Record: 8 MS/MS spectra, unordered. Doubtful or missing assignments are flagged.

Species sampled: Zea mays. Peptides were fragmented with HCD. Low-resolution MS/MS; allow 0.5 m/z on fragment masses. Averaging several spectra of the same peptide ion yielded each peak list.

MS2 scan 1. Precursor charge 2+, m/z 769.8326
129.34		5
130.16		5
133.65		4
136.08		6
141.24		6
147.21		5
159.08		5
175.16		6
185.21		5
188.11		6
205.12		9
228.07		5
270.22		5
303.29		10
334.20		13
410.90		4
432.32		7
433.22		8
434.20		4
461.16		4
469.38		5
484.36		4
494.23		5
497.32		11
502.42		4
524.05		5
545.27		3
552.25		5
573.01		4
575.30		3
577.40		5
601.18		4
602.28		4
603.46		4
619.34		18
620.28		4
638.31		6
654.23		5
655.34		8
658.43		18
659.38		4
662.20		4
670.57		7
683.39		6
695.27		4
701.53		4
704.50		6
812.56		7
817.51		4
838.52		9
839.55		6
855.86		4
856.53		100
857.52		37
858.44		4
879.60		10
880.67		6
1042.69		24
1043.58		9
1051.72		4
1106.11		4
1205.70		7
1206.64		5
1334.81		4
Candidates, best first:
1. GM[Oxidation]EYWPTPEEQR, probability 99%
PTMs: oxidation on M2 | Chemical formula: C67H95N17O23S
Identified fragments: 175.16 y1, 303.29 y2, 432.32 y3, 658.43 y5, 856.53 y7, 1042.69 y8, 1205.70 y9, 603.46 y9++, 1334.81 y10, 205.12 b2, 334.20 b3, 497.32 b4, 683.39 b5, 838.52 y7-H2O, 469.38 a4, 655.34 a5, 136.08 imm. Y, 659.38 y5 isotope, 857.52 y7 isotope, 1043.58 y8 isotope, 1206.64 y9 isotope

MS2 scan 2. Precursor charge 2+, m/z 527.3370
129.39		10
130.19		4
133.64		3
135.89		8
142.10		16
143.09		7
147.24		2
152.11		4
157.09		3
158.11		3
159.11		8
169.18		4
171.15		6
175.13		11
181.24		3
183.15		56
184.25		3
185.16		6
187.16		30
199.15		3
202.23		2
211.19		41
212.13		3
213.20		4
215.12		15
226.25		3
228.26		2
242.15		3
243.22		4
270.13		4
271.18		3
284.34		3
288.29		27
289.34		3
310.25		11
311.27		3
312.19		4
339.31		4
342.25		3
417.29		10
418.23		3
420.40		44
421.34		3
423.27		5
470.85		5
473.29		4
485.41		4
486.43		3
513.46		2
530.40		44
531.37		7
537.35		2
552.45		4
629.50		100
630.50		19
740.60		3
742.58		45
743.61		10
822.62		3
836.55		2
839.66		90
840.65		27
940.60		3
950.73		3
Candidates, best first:
1. ITPLVLELR, probability 99%
PTMs: none | Chemical formula: C49H88N12O13
Identified fragments: 175.13 y1, 288.29 y2, 417.29 y3, 530.40 y4, 629.50 y5, 742.58 y6, 839.66 y7, 420.40 y7++, 940.60 y8, 470.85 y8++, 215.12 b2, 312.19 b3, 158.11 y1-NH3, 513.46 y4-NH3, 822.62 y7-NH3, 187.16 a2, 284.34 a3, 418.23 y3 isotope, 531.37 y4 isotope, 630.50 y5 isotope, 743.61 y6 isotope, 840.65 y7 isotope

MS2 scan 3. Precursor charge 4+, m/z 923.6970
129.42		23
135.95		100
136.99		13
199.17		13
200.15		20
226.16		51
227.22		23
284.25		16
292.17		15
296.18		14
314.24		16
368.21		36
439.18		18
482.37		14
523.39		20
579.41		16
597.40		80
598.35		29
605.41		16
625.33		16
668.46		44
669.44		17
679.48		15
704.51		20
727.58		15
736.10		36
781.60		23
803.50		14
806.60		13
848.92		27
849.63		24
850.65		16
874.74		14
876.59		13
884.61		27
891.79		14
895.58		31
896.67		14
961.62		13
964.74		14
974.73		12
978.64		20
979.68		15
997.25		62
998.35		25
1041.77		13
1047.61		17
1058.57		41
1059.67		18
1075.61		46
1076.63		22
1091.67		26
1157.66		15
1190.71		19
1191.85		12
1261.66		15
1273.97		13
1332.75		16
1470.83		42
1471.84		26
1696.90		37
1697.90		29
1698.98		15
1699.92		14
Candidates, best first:
1. FGYAADPSGLHIVGDAQPQAPEPDTVYNLAPSEHK, probability 90%
PTMs: none | Chemical formula: C165H243N43O54
Identified fragments: 284.25 y2, 597.40 y5, 668.46 y6, 781.60 y7, 895.58 y8, 1058.57 y9, 1157.66 y10, 1470.83 y13, 736.10 y13++, 1696.90 y15, 848.92 y15++, 884.61 y16++, 997.25 y18++, 368.21 b3, 439.18 b4, 625.33 b6, 961.62 b10-H2O, 482.37 y4-H2O or a5, 579.41 y5-H2O or y10++, 598.35 y5 isotope, 669.44 y6 isotope, 896.67 y8 isotope, 1059.67 y9 isotope, 1471.84 y13 isotope, 1697.90 y15 isotope

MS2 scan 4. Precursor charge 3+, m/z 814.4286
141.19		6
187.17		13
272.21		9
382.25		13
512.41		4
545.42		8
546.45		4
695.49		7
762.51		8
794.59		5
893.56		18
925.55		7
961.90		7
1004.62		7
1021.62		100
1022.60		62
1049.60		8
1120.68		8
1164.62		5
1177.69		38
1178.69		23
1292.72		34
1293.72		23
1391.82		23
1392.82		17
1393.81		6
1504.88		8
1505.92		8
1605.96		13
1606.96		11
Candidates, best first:
1. GQGIYAFVTLVDGVPYSEELRK, probability 90%
PTMs: none | Chemical formula: C112H173N27O34
Identified fragments: 545.42 y4, 1021.62 y8, 1120.68 y9, 1177.69 y10, 1292.72 y11, 1391.82 y12, 1504.88 y13, 1605.96 y14, 961.90 y17++, 794.59 y14-H2O++, 1022.60 y8 isotope, 1178.69 y10 isotope, 1293.72 y11 isotope, 1392.82 y12 isotope, 1505.92 y13 isotope, 1606.96 y14 isotope

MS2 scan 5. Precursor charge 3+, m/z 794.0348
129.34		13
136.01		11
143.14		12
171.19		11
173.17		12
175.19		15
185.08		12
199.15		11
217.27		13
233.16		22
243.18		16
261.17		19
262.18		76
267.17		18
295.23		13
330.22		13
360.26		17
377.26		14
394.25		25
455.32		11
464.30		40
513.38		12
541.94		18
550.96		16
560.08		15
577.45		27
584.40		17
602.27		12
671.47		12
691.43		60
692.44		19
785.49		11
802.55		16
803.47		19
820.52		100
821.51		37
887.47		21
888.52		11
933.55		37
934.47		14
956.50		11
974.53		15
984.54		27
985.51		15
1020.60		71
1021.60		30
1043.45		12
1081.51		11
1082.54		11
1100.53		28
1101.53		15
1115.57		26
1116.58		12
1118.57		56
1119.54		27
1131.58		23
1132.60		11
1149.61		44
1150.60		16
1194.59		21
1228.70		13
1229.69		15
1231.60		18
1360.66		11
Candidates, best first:
1. FIGHESSESSGLESLENLSDSR, probability 99%
PTMs: none | Chemical formula: C98H154N28O41
Identified fragments: 175.19 y1, 262.18 y2, 377.26 y3, 464.30 y4, 577.45 y5, 691.43 y6, 820.52 y7, 933.55 y8, 1020.60 y9, 1149.61 y10, 261.17 b2, 455.32 b4, 584.40 b5, 671.47 b6, 887.47 b8, 974.53 b9, 1118.57 b11, 560.08 b11++, 1231.60 b12, 1360.66 b13, 360.26 y3-NH3, 1131.58 y10-H2O, 243.18 b2-H2O, 956.50 b9-H2O, 1043.45 b10-H2O, 1100.53 b11-H2O, 550.96 b11-H2O++, 692.44 y6 isotope, 821.51 y7 isotope, 888.52 b8 isotope, 934.47 y8 isotope, 1021.60 y9 isotope, 1101.53 b11-H2O isotope, 1119.54 b11 isotope, 1150.60 y10 isotope

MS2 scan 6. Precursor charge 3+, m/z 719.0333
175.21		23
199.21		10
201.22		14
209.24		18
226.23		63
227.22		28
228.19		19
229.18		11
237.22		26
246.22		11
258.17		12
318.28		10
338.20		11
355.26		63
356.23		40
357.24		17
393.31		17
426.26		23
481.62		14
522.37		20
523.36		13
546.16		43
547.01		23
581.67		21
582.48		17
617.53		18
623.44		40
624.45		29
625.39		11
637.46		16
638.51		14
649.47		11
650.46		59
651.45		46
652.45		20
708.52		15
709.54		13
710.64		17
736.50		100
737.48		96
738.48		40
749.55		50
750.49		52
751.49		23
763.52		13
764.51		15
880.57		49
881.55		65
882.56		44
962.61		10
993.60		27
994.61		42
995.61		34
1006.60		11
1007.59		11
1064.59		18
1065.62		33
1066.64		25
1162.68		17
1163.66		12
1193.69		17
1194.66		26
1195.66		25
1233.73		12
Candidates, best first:
1. HVVATDLPQ[Deamidated]EALMVQEFAR, probability 98%
PTMs: deamidation on Q9 | Chemical formula: C95H151N25O30S
Identified fragments: 175.21 y1, 246.22 y2, 393.31 y3, 522.37 y4, 650.46 y5, 749.55 y6, 880.57 y7, 993.60 y8, 1064.59 y9, 1193.69 y10, 710.64 y12++, 237.22 b2, 623.44 b6, 736.50 b7, 962.61 b9, 546.16 b10++, 1162.68 b11, 318.28 b3-H2O, 209.24 a2, 708.52 a7, 1163.66 b11 isotope

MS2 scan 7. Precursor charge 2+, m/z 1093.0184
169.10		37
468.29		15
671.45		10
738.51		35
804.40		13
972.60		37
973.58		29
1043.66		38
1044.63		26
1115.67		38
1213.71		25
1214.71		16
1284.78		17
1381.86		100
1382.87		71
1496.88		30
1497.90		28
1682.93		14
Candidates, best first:
1. GQETSGEDPAVAAAYSLEYVK, probability 90%
PTMs: none | Chemical formula: C95H145N23O36
Identified fragments: 738.51 y6, 972.60 y8, 1043.66 y9, 1213.71 y11, 1284.78 y12, 1381.86 y13, 1496.88 y14, 1682.93 y16, 804.40 b8, 169.10 b2-NH3, 671.45 b7-H2O, 973.58 y8 isotope, 1044.63 y9 isotope, 1214.71 y11 isotope, 1382.87 y13 isotope, 1497.90 y14 isotope

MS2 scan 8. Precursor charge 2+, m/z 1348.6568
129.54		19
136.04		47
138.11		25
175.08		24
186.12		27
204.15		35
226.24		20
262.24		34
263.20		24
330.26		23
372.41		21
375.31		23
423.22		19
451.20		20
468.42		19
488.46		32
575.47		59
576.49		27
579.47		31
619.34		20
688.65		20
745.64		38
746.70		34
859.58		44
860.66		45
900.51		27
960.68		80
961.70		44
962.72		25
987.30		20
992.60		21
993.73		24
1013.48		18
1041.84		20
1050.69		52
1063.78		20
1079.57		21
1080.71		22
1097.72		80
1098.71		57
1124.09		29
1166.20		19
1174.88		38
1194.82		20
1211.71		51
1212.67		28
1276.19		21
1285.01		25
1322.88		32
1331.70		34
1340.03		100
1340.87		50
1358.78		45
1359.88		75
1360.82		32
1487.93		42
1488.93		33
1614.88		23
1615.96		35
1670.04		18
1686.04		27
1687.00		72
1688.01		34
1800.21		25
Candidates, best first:
1. GAGYTFGQDIAQQ[Deamidated]FNHTNGLSLISR, probability 50%
2. GAGYTFGQDIAQQFNHTN[Deamidated]GLSLISR, probability 20%
3. GAGYTFGQDIAQQFN[Deamidated]HTNGLSLISR, probability 20%
4. GAGYTFGQDIAQ[Deamidated]QFNHTNGLSLISR, probability 10%
The site of the modification is ambiguous.
Identified fragments, taking the likeliest candidate: 175.08 y1, 262.24 y2, 375.31 y3, 488.46 y4, 575.47 y5, 688.65 y6, 745.64 y7, 859.58 y8, 960.68 y9, 1097.72 y10, 1211.71 y11, 1358.78 y12, 1487.93 y13, 1615.96 y14, 1687.00 y15, 1800.21 y16, 900.51 y16++, 1050.69 y19++, 1124.09 y20++, 1174.88 y21++, 1285.01 y23++, 186.12 b3, 1080.71 y10-NH3, 1194.82 y11-NH3, 1670.04 y15-NH3, 1041.84 y19-H2O++, 992.60 b10-H2O, 1340.03 parent-H2O++, 136.04 imm. Y, 576.49 y5 isotope, 961.70 y9 isotope, 1098.71 y10 isotope, 1212.67 y11 isotope, 1488.93 y13 isotope, 1688.01 y15 isotope